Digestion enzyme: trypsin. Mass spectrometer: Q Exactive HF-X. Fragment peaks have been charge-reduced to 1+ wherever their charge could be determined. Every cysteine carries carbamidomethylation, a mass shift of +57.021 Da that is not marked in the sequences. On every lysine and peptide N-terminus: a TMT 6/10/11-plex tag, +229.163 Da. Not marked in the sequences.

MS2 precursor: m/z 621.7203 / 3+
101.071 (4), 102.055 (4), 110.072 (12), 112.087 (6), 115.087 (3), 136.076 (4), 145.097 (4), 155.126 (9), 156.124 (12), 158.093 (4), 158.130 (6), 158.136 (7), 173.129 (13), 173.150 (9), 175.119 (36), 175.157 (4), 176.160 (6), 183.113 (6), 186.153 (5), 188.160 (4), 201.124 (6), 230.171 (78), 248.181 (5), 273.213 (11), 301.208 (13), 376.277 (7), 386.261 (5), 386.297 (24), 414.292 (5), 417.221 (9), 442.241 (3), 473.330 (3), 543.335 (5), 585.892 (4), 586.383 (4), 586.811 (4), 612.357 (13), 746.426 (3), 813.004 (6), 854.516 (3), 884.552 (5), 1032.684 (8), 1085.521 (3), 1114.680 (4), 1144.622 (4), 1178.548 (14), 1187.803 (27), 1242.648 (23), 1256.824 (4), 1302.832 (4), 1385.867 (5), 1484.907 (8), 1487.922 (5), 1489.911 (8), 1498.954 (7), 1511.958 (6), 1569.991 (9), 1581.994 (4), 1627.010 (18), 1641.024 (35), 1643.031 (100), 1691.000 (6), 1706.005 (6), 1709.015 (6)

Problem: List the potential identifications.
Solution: AIM[Oxidation]DKKANIR
Confidence in the match: very strong

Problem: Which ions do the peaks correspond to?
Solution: 112.087 imm(R-NH3); 158.093 y1-NH3; 175.119 y1; 230.171 intact tag; 273.213 a1; 301.208 b1; 386.297 a2; 414.292 b2; 585.892 y6-NH3^2; 612.357 b4-CH4SO; 1187.803 y6; 1302.832 y7; 1385.867 y8-CH4SO; 1498.954 y9-CH4SO; 1511.958 b8-CH4SO

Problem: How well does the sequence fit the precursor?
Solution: The theoretical m/z is 621.7200, which gives an error of +0.6 ppm.

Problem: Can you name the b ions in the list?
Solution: b1 and b2.